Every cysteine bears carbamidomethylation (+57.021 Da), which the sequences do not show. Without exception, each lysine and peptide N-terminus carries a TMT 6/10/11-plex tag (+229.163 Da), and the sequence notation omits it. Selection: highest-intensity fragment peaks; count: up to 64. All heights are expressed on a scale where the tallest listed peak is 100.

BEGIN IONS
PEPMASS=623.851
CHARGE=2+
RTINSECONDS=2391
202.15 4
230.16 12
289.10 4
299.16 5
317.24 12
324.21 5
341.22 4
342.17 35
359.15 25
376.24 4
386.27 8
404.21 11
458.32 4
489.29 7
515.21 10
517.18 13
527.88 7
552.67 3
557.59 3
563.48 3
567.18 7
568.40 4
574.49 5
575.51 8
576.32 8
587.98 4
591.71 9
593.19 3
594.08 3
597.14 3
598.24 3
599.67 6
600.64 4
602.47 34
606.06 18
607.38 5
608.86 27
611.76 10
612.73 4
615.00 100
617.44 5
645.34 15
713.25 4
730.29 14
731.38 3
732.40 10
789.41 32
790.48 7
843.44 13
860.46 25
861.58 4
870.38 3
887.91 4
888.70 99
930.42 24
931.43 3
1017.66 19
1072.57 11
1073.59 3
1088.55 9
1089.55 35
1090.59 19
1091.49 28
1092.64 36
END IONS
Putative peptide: SQSISGVPSR
How sure: very likely, 85%
Other candidates: SSQISGVPSR - long shot, 15%
The order of two neighbouring residues is in doubt.
Elemental formula: C49[13C]4H92N15[15N]O18
Calculated monoisotopic mass: 1245.6880 Da
Cleavages seen: 6 of 9
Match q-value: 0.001
Cleavage: one end was not made by the enzyme
Peak identities, assuming the first:
289.10 → a1
317.24 → b1
341.22 → y3-H2O
342.17 → y3-NH3
359.15 → y3
458.32 → y4
515.21 → y5 or b3-NH3
602.47 → y6
615.00 → p-H2O 2+
617.44 → a4
645.34 → b4
732.40 → b5
789.41 → b6
790.48 → b6 isotope
860.46 → a7
870.38 → b7-H2O
888.70 → b7
930.42 → y9
931.43 → y9 isotope
1072.57 → b9
1073.59 → b9 isotope

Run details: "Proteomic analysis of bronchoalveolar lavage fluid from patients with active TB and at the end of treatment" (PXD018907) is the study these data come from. Origin (species): Homo sapiens. Conditions of this sample: material: bronchoalveolar lavage fluid supernatant; mixed groups: active TB pretreatment and end of treatment in one TMT set; extract: albumin and IgG depleted, C18 StageTip fractionated peptides; fraction: fraction 4. Digestion: trypsin. MS/MS on Orbitrap Fusion Lumos, fragmentation by CID. The fragment scans are low resolution (about ±0.5 m/z).